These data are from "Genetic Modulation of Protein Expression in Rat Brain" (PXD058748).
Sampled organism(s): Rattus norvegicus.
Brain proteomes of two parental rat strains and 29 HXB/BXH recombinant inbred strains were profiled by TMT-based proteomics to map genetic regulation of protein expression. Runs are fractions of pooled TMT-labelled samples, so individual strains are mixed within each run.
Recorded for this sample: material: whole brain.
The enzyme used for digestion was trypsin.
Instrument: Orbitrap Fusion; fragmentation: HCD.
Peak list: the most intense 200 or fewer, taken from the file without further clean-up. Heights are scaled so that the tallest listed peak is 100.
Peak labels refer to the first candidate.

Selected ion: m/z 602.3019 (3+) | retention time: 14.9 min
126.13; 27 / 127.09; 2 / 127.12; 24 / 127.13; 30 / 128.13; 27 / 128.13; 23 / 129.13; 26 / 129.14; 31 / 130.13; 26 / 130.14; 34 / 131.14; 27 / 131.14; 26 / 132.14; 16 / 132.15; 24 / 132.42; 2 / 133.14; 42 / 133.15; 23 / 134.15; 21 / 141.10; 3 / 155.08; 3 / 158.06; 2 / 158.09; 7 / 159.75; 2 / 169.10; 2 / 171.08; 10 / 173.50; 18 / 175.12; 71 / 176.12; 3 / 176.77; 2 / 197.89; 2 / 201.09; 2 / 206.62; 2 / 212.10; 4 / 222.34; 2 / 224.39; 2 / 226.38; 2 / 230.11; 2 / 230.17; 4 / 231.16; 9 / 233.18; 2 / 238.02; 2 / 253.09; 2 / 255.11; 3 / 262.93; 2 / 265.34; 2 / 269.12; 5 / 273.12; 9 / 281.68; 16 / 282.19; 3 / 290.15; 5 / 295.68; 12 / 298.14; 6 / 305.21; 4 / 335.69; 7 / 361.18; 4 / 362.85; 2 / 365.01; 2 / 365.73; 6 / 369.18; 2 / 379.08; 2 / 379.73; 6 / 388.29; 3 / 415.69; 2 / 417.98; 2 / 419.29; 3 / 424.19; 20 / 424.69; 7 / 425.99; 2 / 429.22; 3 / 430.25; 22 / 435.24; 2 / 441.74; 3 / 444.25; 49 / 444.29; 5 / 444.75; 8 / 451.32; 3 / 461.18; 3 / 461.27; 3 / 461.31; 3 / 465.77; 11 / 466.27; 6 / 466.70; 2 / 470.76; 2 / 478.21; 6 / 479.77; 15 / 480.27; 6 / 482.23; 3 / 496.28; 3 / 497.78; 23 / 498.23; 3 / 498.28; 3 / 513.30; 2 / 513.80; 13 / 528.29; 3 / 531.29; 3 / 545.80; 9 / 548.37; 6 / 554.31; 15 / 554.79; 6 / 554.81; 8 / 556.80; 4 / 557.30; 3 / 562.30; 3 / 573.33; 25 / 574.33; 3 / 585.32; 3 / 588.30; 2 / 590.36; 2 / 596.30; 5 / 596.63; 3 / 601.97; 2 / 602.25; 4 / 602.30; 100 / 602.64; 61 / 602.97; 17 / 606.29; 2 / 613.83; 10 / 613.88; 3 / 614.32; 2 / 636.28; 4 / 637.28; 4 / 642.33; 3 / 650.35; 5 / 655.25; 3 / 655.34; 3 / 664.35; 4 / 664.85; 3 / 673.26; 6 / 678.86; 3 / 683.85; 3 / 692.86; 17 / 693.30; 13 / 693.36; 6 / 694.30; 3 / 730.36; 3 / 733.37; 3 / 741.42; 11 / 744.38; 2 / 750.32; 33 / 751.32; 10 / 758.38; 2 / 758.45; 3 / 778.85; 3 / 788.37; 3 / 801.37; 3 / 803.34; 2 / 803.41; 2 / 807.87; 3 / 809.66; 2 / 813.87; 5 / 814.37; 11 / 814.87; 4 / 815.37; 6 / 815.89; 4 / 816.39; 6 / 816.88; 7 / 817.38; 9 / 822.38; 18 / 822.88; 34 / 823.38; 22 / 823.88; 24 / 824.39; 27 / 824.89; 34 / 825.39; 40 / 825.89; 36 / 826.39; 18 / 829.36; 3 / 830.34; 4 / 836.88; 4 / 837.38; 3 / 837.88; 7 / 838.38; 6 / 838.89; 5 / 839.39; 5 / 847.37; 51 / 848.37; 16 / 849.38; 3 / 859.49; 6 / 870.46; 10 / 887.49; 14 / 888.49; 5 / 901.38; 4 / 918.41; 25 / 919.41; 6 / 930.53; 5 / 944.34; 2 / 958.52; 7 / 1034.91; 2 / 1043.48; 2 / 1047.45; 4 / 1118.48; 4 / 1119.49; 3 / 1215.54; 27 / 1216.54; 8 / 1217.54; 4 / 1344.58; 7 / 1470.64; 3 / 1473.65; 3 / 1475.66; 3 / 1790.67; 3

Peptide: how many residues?
Length: 15 residues.

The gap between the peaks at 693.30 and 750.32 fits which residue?
A residue mass of 57.02, that of glycine (G), matches the observed gap of 57.02.

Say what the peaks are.
175.12,y1
290.15,y2
478.21,y4
636.28,y6
693.30,y7
750.32,y8
847.37,y9
424.19,y9++
918.41,y10
1047.45,y11
1118.48,y12
1215.54,y13
1344.58,y14
461.31,b1
231.16,b1++
590.36,b2
295.68,b2++
758.45,b4
379.73,b4++
887.49,b5
444.25,b5++
958.52,b6
479.77,b6++
528.29,b7++
556.80,b8++
585.32,b9++
613.83,b10++
664.35,b11++
692.86,b12++
758.38,b13++
815.89,b14++
158.09,y1-NH3
273.12,y2-NH3
461.18,y4-NH3
829.36,y9-H2O
830.34,y9-NH3
901.38,y10-NH3
573.33,b2-NH3
335.69,b3-NH3++
741.42,b4-NH3
870.46,b5-NH3
435.24,b5-H2O++
470.76,b6-H2O++
655.34,b11-H2O++
683.85,b12-H2O++
859.49,a5
930.53,a6
596.30,precursor-H2O+++
602.30,precursor+++
127.09,PG-CO internal
141.10,PA-CO internal
155.08,PG internal
169.10,PA internal
201.09,AE internal
212.10,PGG internal
269.12,PGGG internal
298.14,EPA internal
369.18,PAEA internal
305.21,whole tag
126.13,reporter
127.12,reporter
127.13,reporter
128.13,reporter
128.13,reporter
129.13,reporter
129.14,reporter
130.13,reporter
130.14,reporter
131.14,reporter
131.14,reporter
132.14,reporter
132.15,reporter
133.14,reporter
133.15,reporter
134.15,reporter
176.12,y1 isotope
424.69,y9++ isotope
444.75,b5++ isotope
480.27,b6++ isotope
557.30,b8++ isotope
574.33,b2-NH3 isotope
596.63,precursor-H2O+++ isotope
602.64,precursor+++ isotope
602.97,precursor+++ 2nd isotope
614.32,b10++ isotope
664.85,b11++ isotope
693.36,b12++ isotope
694.30,y7 isotope
751.32,y8 isotope
816.39,b14++ isotope
848.37,y9 isotope
849.38,y9 2nd isotope
888.49,b5 isotope
919.41,y10 isotope
1119.49,y12 isotope
1216.54,y13 isotope
1217.54,y13 2nd isotope

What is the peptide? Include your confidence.
#1 [+304.2071]-REPAEAPGGGTGMDR: very high

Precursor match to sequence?
The calculated m/z is 602.3026, so the error is -1.1 ppm.

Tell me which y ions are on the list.
y1, y2, y4, y6, y7, y8, y9, y10, y11, y12, y13 and y14.

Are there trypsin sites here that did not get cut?
Missed cleavage count: 1; located after R1.